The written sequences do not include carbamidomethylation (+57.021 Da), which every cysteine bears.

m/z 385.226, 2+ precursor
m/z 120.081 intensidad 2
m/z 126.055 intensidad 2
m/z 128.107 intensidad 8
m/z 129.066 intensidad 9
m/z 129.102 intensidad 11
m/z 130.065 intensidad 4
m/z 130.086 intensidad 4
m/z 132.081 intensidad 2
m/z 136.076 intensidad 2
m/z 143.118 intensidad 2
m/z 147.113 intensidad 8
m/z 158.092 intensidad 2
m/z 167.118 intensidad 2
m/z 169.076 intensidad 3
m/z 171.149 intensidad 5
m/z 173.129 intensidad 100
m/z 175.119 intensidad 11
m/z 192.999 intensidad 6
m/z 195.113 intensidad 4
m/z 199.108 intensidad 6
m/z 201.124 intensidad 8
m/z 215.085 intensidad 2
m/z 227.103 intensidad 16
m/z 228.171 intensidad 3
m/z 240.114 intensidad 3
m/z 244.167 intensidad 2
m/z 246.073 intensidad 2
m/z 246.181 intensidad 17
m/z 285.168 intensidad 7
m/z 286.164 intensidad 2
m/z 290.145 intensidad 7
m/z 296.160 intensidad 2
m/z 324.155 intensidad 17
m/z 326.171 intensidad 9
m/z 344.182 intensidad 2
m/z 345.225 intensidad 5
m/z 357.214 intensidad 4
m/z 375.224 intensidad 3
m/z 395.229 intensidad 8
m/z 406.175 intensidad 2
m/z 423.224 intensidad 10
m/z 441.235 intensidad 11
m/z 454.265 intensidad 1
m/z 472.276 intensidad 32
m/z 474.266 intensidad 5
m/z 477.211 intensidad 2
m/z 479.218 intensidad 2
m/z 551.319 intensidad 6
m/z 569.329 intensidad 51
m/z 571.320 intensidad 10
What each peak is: y1 (147.11) | y2 (246.18) | y3 (375.22) | y4 (472.28) | y5 (569.33) | y5 2+ (285.17) | b2 (201.12) | b4 (395.23) | y1-H2O (129.10) | y1-NH3 (130.09) | y2-H2O (228.17) | y3-H2O (357.21) | y4-H2O (454.27) | y5-H2O (551.32) | a2 (173.13) | internal-PP-CO (167.12) | internal-PP (195.11) | internal-PE-CO (199.11) | internal-PE (227.10) | internal-PPE (324.16) | internal-PEV (326.17) | internal-PPEV (423.22)
Proposed sequence: SIPPEVK [almost certain, 99%]
PTMs: none
Explained intensity: 74%
Backbone bonds with an ion: 5 of 6
Neutral mass: 768.437 Da
Termini: one end was not made by the enzyme
Order taken from the database: S1-I2

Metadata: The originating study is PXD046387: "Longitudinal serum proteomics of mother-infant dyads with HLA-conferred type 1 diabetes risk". The sample material stems from Homo sapiens. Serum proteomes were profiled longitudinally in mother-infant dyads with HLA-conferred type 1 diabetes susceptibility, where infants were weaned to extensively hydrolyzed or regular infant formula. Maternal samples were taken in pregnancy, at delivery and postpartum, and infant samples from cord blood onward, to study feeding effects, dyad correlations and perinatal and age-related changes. Recorded for this sample: material: serum; clinical group: HLA-conferred type 1 diabetes risk. Protease: trypsin. Peptides were fragmented with HCD and the spectra were recorded on Q Exactive HF.